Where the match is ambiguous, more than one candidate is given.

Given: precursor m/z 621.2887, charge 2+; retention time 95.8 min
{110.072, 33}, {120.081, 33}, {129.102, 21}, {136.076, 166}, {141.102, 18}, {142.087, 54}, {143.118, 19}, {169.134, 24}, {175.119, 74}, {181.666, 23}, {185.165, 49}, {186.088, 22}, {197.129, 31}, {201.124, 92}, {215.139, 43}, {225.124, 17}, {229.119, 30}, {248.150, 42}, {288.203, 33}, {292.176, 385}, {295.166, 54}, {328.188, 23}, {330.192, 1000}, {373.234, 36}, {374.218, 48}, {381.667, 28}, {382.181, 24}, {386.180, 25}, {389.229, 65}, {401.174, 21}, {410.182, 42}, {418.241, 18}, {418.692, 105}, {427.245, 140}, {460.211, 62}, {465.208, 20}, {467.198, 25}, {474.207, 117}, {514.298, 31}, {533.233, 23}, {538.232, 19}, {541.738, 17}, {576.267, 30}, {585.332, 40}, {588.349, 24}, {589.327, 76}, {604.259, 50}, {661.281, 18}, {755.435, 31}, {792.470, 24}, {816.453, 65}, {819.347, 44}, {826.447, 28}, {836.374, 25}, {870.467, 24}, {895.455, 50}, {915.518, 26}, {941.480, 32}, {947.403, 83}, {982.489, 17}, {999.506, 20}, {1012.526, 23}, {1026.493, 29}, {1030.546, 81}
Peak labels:
mz,ion
110.072,Imm-H
136.076,Imm-Y
295.166,y2
381.667,b8²⁺
382.181,a4
401.174,b9-H2O²⁺
410.182,b4
465.208,b10-H2O²⁺
467.198,b5
474.207,b10²⁺
576.267,a6
604.259,b6
661.281,b7
819.347,b9
947.403,b10
Peptide call: SGQHGHGTGQYL
Match probability: 99%
Also possible: none found
PTMs: none
Calculated mass: 1240.5585 Da
Share of listed intensity explained: 19%
Cleavages seen: 7 of 11
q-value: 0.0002
Protein: Bacterial proteasome activator (bpa, P9WKX3)
Order taken from the database: S1-H4, Y11-L12

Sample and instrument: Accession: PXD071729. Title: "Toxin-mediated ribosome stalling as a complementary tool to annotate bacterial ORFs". Sample: Mycobacterium tuberculosis H37Rv. Proteolytic enzyme: trypsin. Instrument of acquisition: Orbitrap Eclipse.